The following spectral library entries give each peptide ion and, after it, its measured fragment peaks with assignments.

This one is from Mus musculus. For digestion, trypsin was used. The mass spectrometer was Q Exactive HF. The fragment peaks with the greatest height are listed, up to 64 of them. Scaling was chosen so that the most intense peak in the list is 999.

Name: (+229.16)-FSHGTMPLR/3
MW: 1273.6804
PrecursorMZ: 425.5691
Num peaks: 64
104.053 75 M immonium
110.072 999 H immonium
111.056 86
112.087 41 R-NH3 immonium
113.071 29
115.087 33
116.071 53
120.081 45 F immonium
136.076 55
156.113 30
158.093 84 y_1-NH3
175.119 353 y_1
176.160 21
179.093 36
183.149 137 internal PL-CO
188.160 24
195.088 22 internal HG
197.103 30
211.144 86 internal PL
228.171 42
230.171 385 cleaved tag
232.148 24
244.112 20
263.192 40
271.177 70 y_2-NH3
272.107 24
278.166 60
287.171 372
288.203 38 y_2
292.163 34 b_3-H2O^2
301.169 181 b_3^2
315.682 24
325.224 22
329.679 91 b_4^2
349.244 113 a_1
357.201 45
358.189 21
366.206 23
368.230 200 y_3-NH3
371.198 77 b_5-H2O^2
372.281 20
376.277 40
377.239 283 b_1
380.203 54 b_5^2
385.256 218 y_3
398.719 30
400.276 56
420.280 21
434.263 26
436.276 182 a_2
446.261 105 b_2-H2O
463.290 52
464.271 435 b_2
499.269 19 y_4-NH3
503.267 62
513.361 37
516.297 80 y_4
573.336 38 a_3
601.330 29 b_3
617.345 57 y_5
656.356 44 y_6-H2O
658.352 31 b_4
674.367 150 y_6
693.408 25
Estimated confidence: 99%

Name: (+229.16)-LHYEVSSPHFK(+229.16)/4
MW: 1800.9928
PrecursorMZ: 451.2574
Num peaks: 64
102.056 46 E immonium
110.072 857 H immonium
119.050 82
120.081 77 F immonium
136.076 999 Y immonium
157.061 13
157.097 11
162.103 12
166.062 51
169.097 12
173.150 25
175.119 63
176.160 23
183.113 38
201.124 64
207.124 83 internal PH-CO
211.108 34
226.161 11
226.663 238
230.171 500 cleaved tag
235.119 135 internal PH
240.661 93 b_2^2
247.197 30
254.115 21
257.140 28 internal HF-CO
265.119 74 internal YE-CO
280.130 24
285.135 32 internal HF
293.114 86 internal YE
298.141 22
302.562 16
308.195 13
315.260 232 a_1
322.192 85 b_3^2
330.705 196 y_3^2
331.255 22
335.697 52
342.251 11
343.255 491 b_1
372.717 98
376.276 352 y_1
379.232 57 y_4^2
386.213 12
386.714 325 b_4^2
413.246 27
422.251 13
430.289 22
436.248 75 b_5^2
470.760 76 b_6-H2O^2
479.309 20
479.764 27 b_6^2
480.314 548 b_2
522.342 14
523.345 659 y_2
543.373 29
571.314 13 y_8-H2O^2
614.408 36
643.379 52 b_3
660.404 134 y_3
744.479 28
747.485 21
757.458 77 y_4
772.420 92 b_4
931.521 12 y_6
Estimated confidence: 99%

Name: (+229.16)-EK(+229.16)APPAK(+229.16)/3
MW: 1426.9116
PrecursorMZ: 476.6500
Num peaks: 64
110.072 106
112.087 41
120.081 119
136.076 35
158.137 23
173.150 78
175.119 86
176.160 61
186.153 78
188.160 72
195.076 23
214.119 38
229.130 35
229.167 41
230.171 999 cleaved tag
242.114 43
262.185 135
273.212 36
284.161 41
301.208 48
321.213 41 y_4^2
331.219 120 a_1
344.742 172
358.740 184 b_2^2
359.213 185 b_1
367.230 23
376.240 49
376.276 499 y_1
380.261 413
388.240 72
394.258 215 b_3^2
420.790 49
428.785 22
442.785 93 b_4^2
447.313 127 y_2
483.293 34
484.293 98
486.303 82
487.303 116
512.831 38
523.345 135
535.363 35 y_6^2
544.367 348 y_3
558.345 38
559.345 92
561.355 60
602.389 64
604.398 55
624.393 44 y_4-NH3
630.382 99
632.391 50
633.392 70
635.401 23
635.901 154
637.405 109
641.420 478 y_4
678.344 43
688.477 57 a_2
711.425 91
712.462 86 y_5
716.471 95 b_2
787.508 43 b_3
1113.667 65
1119.679 52
Estimated confidence: 90%

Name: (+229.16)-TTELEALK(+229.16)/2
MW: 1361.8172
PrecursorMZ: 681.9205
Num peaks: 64
100.104 29
101.072 25
102.056 36 E immonium
104.054 15
110.072 102
120.081 66
136.076 59
146.064 72
148.060 35
169.098 26
173.150 73
174.059 82
175.120 44
175.157 28
176.055 72
176.160 89
186.153 81
188.160 93
201.124 28
203.067 45
229.167 42
230.171 999 cleaved tag
231.062 44
231.098 28 internal TE
243.134 26 internal EL
287.193 49
303.223 79 a_1
331.218 189 b_1
359.213 84
376.276 408 y_1
388.240 32
404.272 34 a_2
414.255 27 b_2-H2O
432.266 80 b_2
472.272 30
489.360 139 y_2
517.282 33
533.315 78 a_3
543.299 27 b_3-H2O
560.398 181 y_3
561.309 301 b_3
591.347 51
619.342 32
646.403 45 a_4
659.905 30
672.913 24 prec-H2O^2
674.393 149 b_4
689.441 97 y_4
744.483 40
775.437 80 a_5
785.429 30 b_5-H2O
802.524 85 y_5
803.437 340 b_5
846.477 45 a_6
874.473 211 b_6
931.564 33 y_6
959.554 27
987.558 82 b_7
1032.616 68 y_7
1133.667 44
1187.679 32
1204.710 52
1205.695 131
1207.712 146
Estimated confidence: 99%

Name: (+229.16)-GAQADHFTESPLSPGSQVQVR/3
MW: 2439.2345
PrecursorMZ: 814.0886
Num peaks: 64
110.072 755 H immonium
120.081 194 F immonium
158.093 31 y_1-NH3
171.077 62
175.119 148 y_1
183.149 69 internal PL-CO
185.092 38 internal SP
211.145 48 internal PL
225.099 52
230.171 169 cleaved tag
231.113 28
234.124 67
236.067 34
242.114 30 internal SPG
280.166 29 internal SPL-H2O
285.135 44 internal HF
298.177 54 internal SPL
301.208 38
352.163 33
358.229 65 b_2
370.173 81 internal PGSQ
376.276 40
382.206 76
391.212 349
396.204 53 b_6-H2O^2
405.209 565 b_6^2
435.744 27 y_8^2
441.245 29
458.293 29 a_3
464.746 89
469.241 58 internal PGSQV
478.744 100 b_7^2
486.289 133 b_3
501.315 31 y_4
507.252 36
511.258 31
520.263 142 b_8-H2O^2
529.269 70 b_8^2
529.328 42 a_4
530.351 96
544.330 34
557.325 127 b_4
574.353 54
584.783 45 b_9-H2O^2
593.790 39 b_9^2
597.300 46 internal PGSQVQ
600.368 44
628.299 64 b_10-H2O^2
637.305 38 b_10^2
672.353 999 b_5
696.371 28
716.406 41 y_6
773.430 61 y_7
781.417 68 a_6
791.401 29 b_6-H2O
809.412 169 b_6
853.452 38 y_8-NH3
870.481 303 y_8
957.513 176 y_9
1070.597 66 y_10
1167.651 211 y_11
1254.681 94 y_12
1383.725 33 y_13
1484.773 46 y_14
Estimated confidence: 99%

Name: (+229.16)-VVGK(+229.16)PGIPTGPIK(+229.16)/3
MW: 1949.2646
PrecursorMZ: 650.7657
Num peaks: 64
155.081 62 internal PG
171.113 57 internal GI
173.150 49
176.160 38
183.150 39
186.153 63
188.160 72
230.171 999 cleaved tag
240.171 31
256.130 35 internal PTG
268.166 40 internal PGI
293.710 35 y_3^2
301.244 201 a_1
313.244 46
329.239 281 b_1
376.276 434 y_1
377.239 41
407.800 131
415.287 58 internal GK(+229.16)
421.797 226 b_4^2
428.308 140 b_2
438.272 48
463.309 43
484.837 56
485.331 89 b_3
489.362 52 y_2
498.339 37
498.835 454 b_6^2
502.356 102
514.356 68 internal VGK(+229.16)
541.379 571
555.377 166 b_7^2
563.305 88
586.414 174 y_3
643.435 328 y_4
654.445 50
668.431 35
682.938 44 b_10^2
684.409 43
684.464 32
685.464 95
687.473 78
726.367 41
739.455 49
744.483 165 y_5
753.522 96
781.515 36
814.597 74
823.524 47 y_6-H2O
839.535 37
840.533 37
841.536 618 y_6
842.527 206
897.078 80
898.585 62
924.628 68
926.634 39
927.631 49
952.618 40
954.619 50 y_7
996.661 69 b_6
1081.754 75
1108.694 137 y_9
1144.620 39
Estimated confidence: 99%